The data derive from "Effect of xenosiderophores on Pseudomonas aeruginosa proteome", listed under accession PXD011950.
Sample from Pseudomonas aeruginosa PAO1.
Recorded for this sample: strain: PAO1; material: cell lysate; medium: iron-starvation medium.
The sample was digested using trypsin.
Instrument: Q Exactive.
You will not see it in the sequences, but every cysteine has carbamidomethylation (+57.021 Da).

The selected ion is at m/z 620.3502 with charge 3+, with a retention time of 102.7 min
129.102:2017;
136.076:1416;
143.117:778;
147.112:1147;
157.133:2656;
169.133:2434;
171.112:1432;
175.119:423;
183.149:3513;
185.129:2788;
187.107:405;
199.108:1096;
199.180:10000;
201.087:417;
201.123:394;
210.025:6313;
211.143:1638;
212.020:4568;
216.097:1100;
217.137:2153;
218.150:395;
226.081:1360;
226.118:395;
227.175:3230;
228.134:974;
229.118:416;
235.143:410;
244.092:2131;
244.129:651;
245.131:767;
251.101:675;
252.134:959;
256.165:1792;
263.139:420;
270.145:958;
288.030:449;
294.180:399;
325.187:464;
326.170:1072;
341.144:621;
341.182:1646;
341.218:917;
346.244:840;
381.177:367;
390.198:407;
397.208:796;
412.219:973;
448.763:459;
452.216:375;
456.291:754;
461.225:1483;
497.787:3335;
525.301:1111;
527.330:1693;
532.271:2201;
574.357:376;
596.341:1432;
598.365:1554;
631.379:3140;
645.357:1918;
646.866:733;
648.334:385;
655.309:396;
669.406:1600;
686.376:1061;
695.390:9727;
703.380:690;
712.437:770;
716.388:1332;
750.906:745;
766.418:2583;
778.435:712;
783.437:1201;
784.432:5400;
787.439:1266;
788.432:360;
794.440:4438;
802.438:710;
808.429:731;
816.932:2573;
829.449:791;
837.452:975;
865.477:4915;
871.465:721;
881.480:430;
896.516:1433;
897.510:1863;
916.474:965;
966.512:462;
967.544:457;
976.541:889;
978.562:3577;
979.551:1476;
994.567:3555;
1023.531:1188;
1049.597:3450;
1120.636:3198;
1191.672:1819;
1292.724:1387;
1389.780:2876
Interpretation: IINEPTAAALAYGLDKAK
How sure: 99%
Could also be: none close
PTMs: none | Molecular formula: C84H139N21O26 | Calculated mass: 1858.0200 Da | Protein: Chaperone protein DnaK (dnaK, Q9HV43) | Residues: 168-185 | Taxon: Pseudomonas aeruginosa
Fragment matches: {"y1-H2O": 129.10, "imm. Y": 136.08, "internal GL-CO": 143.12, "y1": 147.11, "internal AL-CO": 157.13, "internal GL": 171.11, "internal AL": 185.13, "internal PT": 199.11, "a2": 199.18, "y2-NH3": 201.12, "internal NE-CO": 216.10, "y2": 218.15, "internal NE-H2O": 226.08, "b2": 227.18, "internal IN": 228.13, "internal LD": 229.12, "internal NE": 244.09, "internal DK": 244.13, "internal PTA-H2O": 252.13, "internal AAL": 256.17, "internal PTA": 270.15, "internal NEP": 341.14, "internal PTAA": 341.18, "b3": 341.22, "y3": 346.24, "internal PTAAA": 412.22, "y10++": 525.30, "y5": 574.36, "y12++": 596.34, "y6": 631.38, "y13++": 646.87, "y14++": 695.39, "y15-H2O++": 750.91, "y7": 794.44, "y16-NH3++": 808.43, "y16++": 816.93, "y8": 865.48, "b9": 881.48, "b10-H2O": 976.54, "y9": 978.56, "b10": 994.57, "y10": 1049.60, "y11": 1120.64, "y12": 1191.67, "y13": 1292.72, "y14": 1389.78}